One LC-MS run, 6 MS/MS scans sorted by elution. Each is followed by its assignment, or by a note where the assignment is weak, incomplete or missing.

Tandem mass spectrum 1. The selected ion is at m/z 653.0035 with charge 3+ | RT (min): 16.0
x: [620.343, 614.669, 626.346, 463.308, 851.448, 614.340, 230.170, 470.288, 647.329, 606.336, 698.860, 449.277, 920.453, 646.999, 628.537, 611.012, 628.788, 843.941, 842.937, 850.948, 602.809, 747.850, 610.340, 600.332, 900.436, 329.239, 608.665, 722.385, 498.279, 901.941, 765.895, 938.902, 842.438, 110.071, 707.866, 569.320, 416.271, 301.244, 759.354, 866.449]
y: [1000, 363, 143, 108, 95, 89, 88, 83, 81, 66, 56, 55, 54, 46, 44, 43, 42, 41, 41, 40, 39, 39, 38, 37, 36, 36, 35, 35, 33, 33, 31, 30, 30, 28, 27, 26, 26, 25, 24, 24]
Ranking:
#1 [+229.1629]-VSPGGRRES[+79.9663]SGDSK[+229.1629] 85%
Peaks accounted for: 620.34 = parent-H3PO4^3+; 463.31 = y2; 230.17 = whole tag; 470.29 = b7^2+; 647.33 = parent-NH3^3+; 698.86 = b12-H3PO4^2+; 920.45 = y7-H3PO4; 647.00 = parent-H2O^3+; 747.85 = b12^2+; 329.24 = b1; 722.39 = y5; 765.90 = y13-H3PO4^2+; 569.32 = b9-H3PO4^2+; 416.27 = b2; 301.24 = a1

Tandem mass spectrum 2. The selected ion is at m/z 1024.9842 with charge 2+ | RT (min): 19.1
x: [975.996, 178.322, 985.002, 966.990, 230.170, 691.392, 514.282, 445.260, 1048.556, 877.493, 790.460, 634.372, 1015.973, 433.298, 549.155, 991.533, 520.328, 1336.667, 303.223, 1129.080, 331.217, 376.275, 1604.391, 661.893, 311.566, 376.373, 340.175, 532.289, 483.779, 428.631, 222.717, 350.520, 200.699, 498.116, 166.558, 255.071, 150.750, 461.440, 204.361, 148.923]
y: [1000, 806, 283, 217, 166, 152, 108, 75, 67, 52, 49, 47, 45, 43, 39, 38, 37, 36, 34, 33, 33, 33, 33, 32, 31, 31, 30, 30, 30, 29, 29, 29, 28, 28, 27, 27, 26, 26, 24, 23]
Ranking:
#1 [+229.1629]-TNST[+79.9663]GGSSGNSVGGGSGK[+229.1629] 60%
#2 [+229.1629]-TNS[+79.9663]TGGSSGNSVGGGSGK[+229.1629] 25%
#3 [+229.1629]-TNSTGGS[+79.9663]SGNSVGGGSGK[+229.1629] 5%
#4 [+229.1629]-TNSTGGSS[+79.9663]GNSVGGGSGK[+229.1629] 5%
The fragments leave the site open.
Peaks accounted for (first sequence): 976.00 = parent-H3PO4^2+; 230.17 = whole tag; 691.39 = y6; 514.28 = b3-H2O; 445.26 = b2; 1048.56 = y10; 877.49 = y8; 790.46 = y7; 634.37 = y5; 1015.97 = parent-H2O^2+; 433.30 = y2; 991.53 = y9; 520.33 = y3; 1336.67 = y14; 303.22 = a1; 331.22 = b1; 376.28 = y1; 532.29 = b3

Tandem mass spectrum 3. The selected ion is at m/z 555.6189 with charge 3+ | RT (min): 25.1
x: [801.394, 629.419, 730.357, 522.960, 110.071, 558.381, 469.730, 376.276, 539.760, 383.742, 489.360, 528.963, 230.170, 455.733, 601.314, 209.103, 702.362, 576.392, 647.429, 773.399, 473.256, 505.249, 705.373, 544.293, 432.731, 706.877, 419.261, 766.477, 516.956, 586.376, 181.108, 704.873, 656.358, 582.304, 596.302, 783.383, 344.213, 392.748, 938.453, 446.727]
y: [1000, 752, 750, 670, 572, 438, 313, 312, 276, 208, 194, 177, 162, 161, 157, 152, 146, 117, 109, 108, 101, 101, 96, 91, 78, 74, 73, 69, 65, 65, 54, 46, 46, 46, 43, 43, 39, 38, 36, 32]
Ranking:
#1 [+229.1629]-NEAGEAHAS[+79.9663]IK[+229.1629] 99%
Peaks accounted for: 801.39 = b6; 629.42 = y4-H3PO4; 730.36 = b5; 522.96 = parent-H3PO4^3+; 110.07 = Imm-H; 558.38 = y3-H3PO4; 469.73 = b7^2+; 376.28 = y1; 539.76 = b9-H3PO4^2+; 383.74 = y5-H3PO4^2+; 489.36 = y2; 230.17 = whole tag; 601.31 = b4; 209.10 = internal AH; 702.36 = a5; 773.40 = a6; 473.26 = b2; 505.25 = b8^2+; 544.29 = b3; 432.73 = y5^2+; 419.26 = y6-H3PO4^2+; 766.48 = y5-H3PO4; 181.11 = internal AH-CO; 656.36 = y3; 596.30 = b10-H3PO4^2+; 783.38 = b6-H2O; 344.21 = b1; 938.45 = b7

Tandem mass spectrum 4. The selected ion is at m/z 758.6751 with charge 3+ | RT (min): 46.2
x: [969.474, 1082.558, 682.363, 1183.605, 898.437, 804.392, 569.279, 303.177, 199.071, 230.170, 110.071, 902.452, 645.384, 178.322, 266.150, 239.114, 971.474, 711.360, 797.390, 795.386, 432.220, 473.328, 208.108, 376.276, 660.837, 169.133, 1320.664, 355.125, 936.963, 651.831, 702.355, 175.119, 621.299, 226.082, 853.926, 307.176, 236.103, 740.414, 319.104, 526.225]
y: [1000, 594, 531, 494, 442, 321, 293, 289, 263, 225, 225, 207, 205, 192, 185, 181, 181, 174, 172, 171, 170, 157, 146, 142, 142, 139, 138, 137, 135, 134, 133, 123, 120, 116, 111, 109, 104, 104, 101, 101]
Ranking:
#1 [+42.0106]-SSSS[+79.9663]PVADTHTIATDLHEQR 90%
Peaks accounted for: 969.47 = y8; 1082.56 = y9; 682.36 = y5; 1183.61 = y10; 898.44 = y7; 804.39 = y14^2+; 569.28 = y4; 303.18 = y2; 199.07 = b2-H2O; 110.07 = Imm-H; 902.45 = y16^2+; 239.11 = internal TH; 711.36 = y12^2+; 797.39 = y6; 795.39 = y14-H2O^2+; 432.22 = y3; 660.84 = y11^2+; 1320.66 = y11; 936.96 = y17-H3PO4^2+; 651.83 = y11-H2O^2+; 702.36 = y12-H2O^2+; 175.12 = y1; 621.30 = internal PVADTH; 853.93 = y15^2+

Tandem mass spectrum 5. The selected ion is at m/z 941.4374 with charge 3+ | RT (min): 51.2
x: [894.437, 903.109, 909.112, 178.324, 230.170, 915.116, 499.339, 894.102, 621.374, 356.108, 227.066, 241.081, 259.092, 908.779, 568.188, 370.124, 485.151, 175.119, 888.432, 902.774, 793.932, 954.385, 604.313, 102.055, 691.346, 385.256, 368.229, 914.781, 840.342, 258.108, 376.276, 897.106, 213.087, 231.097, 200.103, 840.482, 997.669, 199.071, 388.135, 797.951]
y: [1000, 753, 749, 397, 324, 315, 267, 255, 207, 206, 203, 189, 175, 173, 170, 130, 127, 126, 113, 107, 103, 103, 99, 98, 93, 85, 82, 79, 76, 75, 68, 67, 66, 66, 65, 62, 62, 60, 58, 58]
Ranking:
#1 [+229.1629]-GSTESC[+45.9877]NTT[+79.9663]TEDEDLK[+229.1629]AAPLR 50%
#2 [+229.1629]-GSTESC[+45.9877]NT[+79.9663]TTEDEDLK[+229.1629]AAPLR 30%
#3 [+229.1629]-GSTESC[+45.9877]NTTT[+79.9663]EDEDLK[+229.1629]AAPLR 5%
The fragments leave the site open.
Peaks accounted for (first sequence): 230.17 = whole tag; 499.34 = y7^2+; 621.37 = y9^2+; 908.78 = parent-H3PO4^3+; 175.12 = y1; 793.93 = y12^2+; 954.39 = b7; 604.31 = b4; 102.06 = Imm-E; 691.35 = b5; 385.26 = y3; 368.23 = y3-NH3; 840.34 = b6; 997.67 = y7

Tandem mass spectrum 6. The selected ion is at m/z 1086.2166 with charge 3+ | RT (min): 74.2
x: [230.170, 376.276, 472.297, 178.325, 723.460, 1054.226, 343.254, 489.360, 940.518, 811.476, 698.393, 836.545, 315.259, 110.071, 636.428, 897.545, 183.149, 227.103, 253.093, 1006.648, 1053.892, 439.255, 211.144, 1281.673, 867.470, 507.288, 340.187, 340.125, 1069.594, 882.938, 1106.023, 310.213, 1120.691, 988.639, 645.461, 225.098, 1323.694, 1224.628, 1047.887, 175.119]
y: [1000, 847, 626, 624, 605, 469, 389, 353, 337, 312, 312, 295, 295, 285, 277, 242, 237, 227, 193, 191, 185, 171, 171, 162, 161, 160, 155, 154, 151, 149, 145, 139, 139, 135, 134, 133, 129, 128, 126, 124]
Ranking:
#1 [+229.1629]-IEPELEGS[+79.9663]SAVTSHDSSTNGLISFIK[+229.1629] 50%
#2 [+229.1629]-IEPELEGSS[+79.9663]AVTSHDSSTNGLISFIK[+229.1629] 40%
The fragments leave the site open.
Peaks accounted for (first sequence): 230.17 = whole tag; 376.28 = y1; 472.30 = b2; 723.46 = y4; 343.25 = b1; 489.36 = y2; 940.52 = b6; 811.48 = b5; 698.39 = b4; 836.55 = y5; 315.26 = a1; 110.07 = Imm-H; 636.43 = y3; 227.10 = internal EP; 253.09 = internal HD; 1006.65 = y7; 340.19 = internal PEL; 340.13 = internal SHD; 1120.69 = y8; 988.64 = y7-H2O; 225.10 = internal SH; 1323.69 = b11-H3PO4; 1224.63 = b10-H3PO4

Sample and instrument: Sample source (organism): Mus musculus. Recorded for this sample: strain: C57BL/6J; material: quadriceps muscle; extract: TiO2 phosphopeptide enrichment (acetyl-lysine flow-through); sex: male; mixed groups: young, aged, aged + Corylin, pooled reference. The enzyme used for digestion was trypsin. Source instrument: Orbitrap Fusion Lumos.